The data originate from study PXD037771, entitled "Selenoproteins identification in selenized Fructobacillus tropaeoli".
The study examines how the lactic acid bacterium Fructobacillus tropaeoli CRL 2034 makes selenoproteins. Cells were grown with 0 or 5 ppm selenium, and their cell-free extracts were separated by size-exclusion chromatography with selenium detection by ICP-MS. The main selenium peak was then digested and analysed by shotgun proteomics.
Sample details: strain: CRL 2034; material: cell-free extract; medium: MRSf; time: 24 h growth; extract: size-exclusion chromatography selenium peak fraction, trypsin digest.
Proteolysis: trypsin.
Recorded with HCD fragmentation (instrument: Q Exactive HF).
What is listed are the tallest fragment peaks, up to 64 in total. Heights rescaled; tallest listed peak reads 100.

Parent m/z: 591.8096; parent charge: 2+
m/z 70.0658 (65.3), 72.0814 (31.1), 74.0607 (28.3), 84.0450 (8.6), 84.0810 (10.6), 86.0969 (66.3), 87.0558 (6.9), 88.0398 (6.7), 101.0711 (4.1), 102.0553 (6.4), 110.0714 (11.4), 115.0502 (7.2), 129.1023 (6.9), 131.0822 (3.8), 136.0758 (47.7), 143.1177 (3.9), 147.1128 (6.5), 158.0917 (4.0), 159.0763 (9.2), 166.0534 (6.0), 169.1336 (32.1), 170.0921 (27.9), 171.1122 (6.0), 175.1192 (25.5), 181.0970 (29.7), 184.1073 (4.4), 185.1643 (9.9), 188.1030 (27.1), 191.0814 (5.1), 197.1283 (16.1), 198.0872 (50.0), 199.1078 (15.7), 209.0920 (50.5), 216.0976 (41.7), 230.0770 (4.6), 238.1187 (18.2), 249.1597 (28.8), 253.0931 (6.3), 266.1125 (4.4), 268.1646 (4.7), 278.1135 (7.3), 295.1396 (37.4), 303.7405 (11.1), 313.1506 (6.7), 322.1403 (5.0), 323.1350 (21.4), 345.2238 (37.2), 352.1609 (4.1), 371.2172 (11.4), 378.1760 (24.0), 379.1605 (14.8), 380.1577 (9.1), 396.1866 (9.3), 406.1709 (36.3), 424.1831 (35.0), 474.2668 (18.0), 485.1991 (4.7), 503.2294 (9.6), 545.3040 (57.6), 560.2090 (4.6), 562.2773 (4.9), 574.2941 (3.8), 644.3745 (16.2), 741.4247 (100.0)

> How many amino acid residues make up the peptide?
It contains 12 residues.

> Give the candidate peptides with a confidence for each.
EPGGTPVAEGIR
Probability correct: 99%

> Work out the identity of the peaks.
imm P at 70.0658; imm V at 72.0814; imm T at 74.0607; imm E-H2O at 84.0450; imm L/I at 86.0969; int GG-CO at 87.0558; a1 at 102.0553; int GG at 115.0502; int GT-CO at 131.0822; int VA-CO at 143.1177; y1-NH3 at 158.0917; int GT at 159.0763; int PV-CO at 169.1336; int VA at 171.1122; y1 at 175.1192; int PV at 197.1283; int GGT-H2O at 198.0872; a2 at 199.1078; b2-H2O at 209.0920; int GGT at 216.0976; b3-H2O at 266.1125; int PVA at 268.1646; int PGGT at 313.1506; b4-H2O at 323.1350; y3 at 345.2238; y7²⁺ at 371.2172; b5-H2O at 424.1831; y4 at 474.2668; y5 at 545.3040; y6 at 644.3745; y7 at 741.4247